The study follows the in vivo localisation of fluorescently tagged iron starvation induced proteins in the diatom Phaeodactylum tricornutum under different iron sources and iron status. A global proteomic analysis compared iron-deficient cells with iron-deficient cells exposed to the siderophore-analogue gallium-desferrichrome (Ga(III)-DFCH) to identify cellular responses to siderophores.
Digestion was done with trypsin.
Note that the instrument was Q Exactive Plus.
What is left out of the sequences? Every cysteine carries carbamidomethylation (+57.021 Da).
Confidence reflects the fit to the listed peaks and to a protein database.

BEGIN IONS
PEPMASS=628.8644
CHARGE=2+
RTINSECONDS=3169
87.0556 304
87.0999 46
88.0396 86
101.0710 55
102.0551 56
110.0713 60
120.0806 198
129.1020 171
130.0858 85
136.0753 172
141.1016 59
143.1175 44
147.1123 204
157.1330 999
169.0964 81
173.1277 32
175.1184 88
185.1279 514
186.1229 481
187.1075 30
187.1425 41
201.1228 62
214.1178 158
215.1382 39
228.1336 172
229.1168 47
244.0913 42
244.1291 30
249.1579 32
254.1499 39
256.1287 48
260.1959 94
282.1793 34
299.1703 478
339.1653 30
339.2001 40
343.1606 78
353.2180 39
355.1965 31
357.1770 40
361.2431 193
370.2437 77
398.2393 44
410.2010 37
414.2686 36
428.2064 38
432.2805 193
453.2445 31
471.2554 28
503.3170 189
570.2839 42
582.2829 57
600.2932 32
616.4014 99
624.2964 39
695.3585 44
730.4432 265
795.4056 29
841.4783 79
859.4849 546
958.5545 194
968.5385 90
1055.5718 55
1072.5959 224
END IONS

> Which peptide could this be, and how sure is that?
ALNVENLAATIK - confident

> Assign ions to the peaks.
- 157.1330: a2
- 859.4849: y8
- 185.1279: b2
- 186.1229: int(NV-28)
- 299.1703: b3
- 87.0556: immonium N
- 730.4432: y7
- 1072.5959: y10
- 147.1123: y1
- 958.5545: y9
- 361.2431: y3
- 432.2805: y4
- 503.3170: y5
- 228.1336: int(LN)
- 129.1020: y1-18
- 214.1178: int(NV)
- 616.4014: y6
- 260.1959: y2
- 130.0858: y1-17
- 841.4783: y8-18
- 343.1606: int(NVE)
- 370.2437: a4
- 201.1228: int(VE-28)
- 102.0551: immonium E
- 1055.5718: y10-17
- 229.1168: int(VE)
- 398.2393: b4
- 244.0913: int(EN)
- 187.1425: int(TI-28)
- 357.1770: int(ENL)
- 215.1382: int(TI)
- 624.2964: b6-17
- 414.2686: y4-18
- 339.1653: int(ENL-18)
- 244.1291: int(AAT)

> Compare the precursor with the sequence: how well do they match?
Computed m/z 628.8641, giving +0.5 ppm error.